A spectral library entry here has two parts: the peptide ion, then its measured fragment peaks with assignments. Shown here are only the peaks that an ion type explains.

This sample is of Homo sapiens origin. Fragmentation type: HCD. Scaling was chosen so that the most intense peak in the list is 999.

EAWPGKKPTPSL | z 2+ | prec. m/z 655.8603
159.092 999 Imm-W
173.093 53 a2
185.092 59 int. PS
201.088 89 b2
201.124 36 y2-H2O
283.177 115 int. PGK
316.188 226 y3
369.158 63 b3-H2O
387.168 88 b3
411.272 105 int. PGKK
462.781 434 y9²⁺
514.292 86 y5
547.311 104 y10-NH3²⁺
555.823 181 y10²⁺
609.374 104 int. PGKKPT
642.386 67 y6
646.857 198 prec-H2O²⁺
827.506 107 y8
924.555 978 y9
977.531 52 b9-H2O
995.535 40 b9
Assignment confidence: 0.99